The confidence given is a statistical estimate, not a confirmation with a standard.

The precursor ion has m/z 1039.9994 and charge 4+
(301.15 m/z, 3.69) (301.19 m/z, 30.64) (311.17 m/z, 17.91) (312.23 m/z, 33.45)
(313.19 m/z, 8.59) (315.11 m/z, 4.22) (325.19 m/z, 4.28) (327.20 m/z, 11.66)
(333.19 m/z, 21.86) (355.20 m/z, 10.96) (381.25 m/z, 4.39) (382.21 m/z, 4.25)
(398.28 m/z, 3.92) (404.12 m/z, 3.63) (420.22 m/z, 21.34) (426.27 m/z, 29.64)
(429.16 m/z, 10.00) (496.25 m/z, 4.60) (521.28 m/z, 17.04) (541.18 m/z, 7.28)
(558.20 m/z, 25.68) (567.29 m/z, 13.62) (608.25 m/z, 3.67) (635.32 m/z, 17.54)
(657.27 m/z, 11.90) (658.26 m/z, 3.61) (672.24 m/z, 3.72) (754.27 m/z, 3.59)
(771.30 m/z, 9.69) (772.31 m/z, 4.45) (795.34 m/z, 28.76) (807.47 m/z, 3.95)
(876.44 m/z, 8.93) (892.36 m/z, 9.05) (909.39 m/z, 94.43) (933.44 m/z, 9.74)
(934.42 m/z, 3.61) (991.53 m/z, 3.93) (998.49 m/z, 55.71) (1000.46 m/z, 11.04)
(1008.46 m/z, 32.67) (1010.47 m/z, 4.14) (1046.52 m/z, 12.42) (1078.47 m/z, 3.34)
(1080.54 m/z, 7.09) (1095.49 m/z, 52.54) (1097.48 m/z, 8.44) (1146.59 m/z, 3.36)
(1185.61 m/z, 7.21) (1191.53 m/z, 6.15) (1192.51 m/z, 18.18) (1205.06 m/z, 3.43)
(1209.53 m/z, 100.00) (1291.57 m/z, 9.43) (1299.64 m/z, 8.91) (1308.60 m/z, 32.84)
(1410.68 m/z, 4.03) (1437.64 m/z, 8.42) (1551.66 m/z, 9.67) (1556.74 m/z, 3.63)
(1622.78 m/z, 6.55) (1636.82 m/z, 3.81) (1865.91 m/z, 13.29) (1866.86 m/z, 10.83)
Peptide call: VVLNPVNAGQ(deam)PLHASSHQLVDNPGC(cam)NEVNSVNC(cam)NTSWK (prob. 0.30) / VVLNPVNAGQPLHASSHQ(deam)LVDNPGC(cam)NEVNSVNC(cam)NTSWK (prob. 0.30) / VVLNPVNAGQPLHASSHQLVDNPGC(cam)NEVNSVNC(cam)NTSWK isolated at M+1 (prob. 0.10) / VVLNPVNAGQPLHASSHQLVDN(deam)PGC(cam)NEVNSVNC(cam)NTSWK (prob. 0.10) / another sequence or form (prob. 0.20)
Protein's organism: Homo sapiens
Neutral mass: 4155.968 Da
What each peak is (best match): 301.15 is int(VNS); 311.17 is int(NPV); 312.23 is b3; 315.11 is int(PGC(cam)); 325.19 is int(LNP); 327.20 is int(VLN); 333.19 is y2; 382.21 is int(PVNA); 398.28 is a4; 404.12 is int(C(cam)NE); 420.22 is y3; 426.27 is b4; 429.16 is int(NPGC(cam)); 521.28 is y4; 558.20 is int(PGC(cam)NE); 635.32 is y5; 657.27 is int(PGC(cam)NEV); 795.34 is y6; 807.47 is b8; 892.36 is y7-NH3; 909.39 is y7; 1008.46 is y8; 1078.47 is y9-NH3; 1095.49 is y9; 1097.48 is y19²⁺; 1146.59 is b22²⁺; 1191.53 is y10-H2O; 1192.51 is y10-NH3; 1209.53 is y10; 1291.57 is y11-NH3; 1308.60 is y11; 1437.64 is y12; 1551.66 is y13

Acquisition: The sample was sourced from Homo sapiens. The sample: material: cell line; strain: CAOV3. Protease used: trypsin. The experiment used HCD for fragmentation.